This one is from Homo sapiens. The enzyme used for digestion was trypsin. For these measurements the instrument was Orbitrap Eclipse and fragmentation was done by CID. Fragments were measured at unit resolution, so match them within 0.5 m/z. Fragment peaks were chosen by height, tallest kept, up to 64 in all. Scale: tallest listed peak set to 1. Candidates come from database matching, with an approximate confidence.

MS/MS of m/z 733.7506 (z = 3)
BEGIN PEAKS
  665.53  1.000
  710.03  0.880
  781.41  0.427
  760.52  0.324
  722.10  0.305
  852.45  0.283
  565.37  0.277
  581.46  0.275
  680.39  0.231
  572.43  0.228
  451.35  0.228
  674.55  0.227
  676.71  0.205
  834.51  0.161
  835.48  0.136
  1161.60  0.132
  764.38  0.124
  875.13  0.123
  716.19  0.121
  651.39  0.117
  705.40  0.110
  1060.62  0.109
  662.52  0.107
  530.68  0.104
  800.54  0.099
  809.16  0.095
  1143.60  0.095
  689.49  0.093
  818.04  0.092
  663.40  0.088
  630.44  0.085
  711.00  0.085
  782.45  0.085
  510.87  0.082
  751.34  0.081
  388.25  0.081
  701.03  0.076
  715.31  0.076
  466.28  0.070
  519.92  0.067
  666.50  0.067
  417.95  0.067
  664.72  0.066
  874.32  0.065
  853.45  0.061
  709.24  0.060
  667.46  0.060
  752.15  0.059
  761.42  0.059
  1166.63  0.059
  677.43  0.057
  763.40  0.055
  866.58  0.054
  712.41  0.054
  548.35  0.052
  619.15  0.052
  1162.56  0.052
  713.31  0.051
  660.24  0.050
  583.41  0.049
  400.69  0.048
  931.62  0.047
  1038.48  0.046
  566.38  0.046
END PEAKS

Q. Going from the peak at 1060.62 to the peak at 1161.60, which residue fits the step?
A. Spacing 100.98 -> threonine (T), residue mass 101.05.

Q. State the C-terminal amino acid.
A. Lysine (K).

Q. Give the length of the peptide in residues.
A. Number of residues: 14.

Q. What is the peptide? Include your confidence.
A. (+304.21)-IVLVAMETWATDNK(+304.21)
Probability correct: 99%

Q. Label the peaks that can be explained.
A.
  451.35 y1+
  519.92 y6++
  530.68 b7++
  548.35 y2-NH3+
  565.37 y2+
  566.38 y2+ M+1
  572.43 b8-H2O++
  581.46 b8++
  630.44 b3+
  665.53 b9-H2O++
  674.55 b9++
  680.39 y3+
  710.03 b10++
  760.52 b11++
  763.40 y4-H2O+
  764.38 y4-NH3+
  781.41 y4+
  782.45 y4+ M+1
  800.54 b5+
  809.16 b12-H2O++
  818.04 b12++
  834.51 y5-H2O+
  852.45 y5+
  853.45 y5+ M+1
  875.13 b13++
  931.62 b6+
  1038.48 y6+
  1060.62 b7+
  1161.60 b8+
  1162.56 b8+ M+1

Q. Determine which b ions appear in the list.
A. b3, b5, b6, b7, b8, b9, b10, b11, b12 and b13.

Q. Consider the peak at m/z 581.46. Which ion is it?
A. The ion b8++ accounts for m/z 581.46: the first 8 residues (IVLVAMET), charge 2+.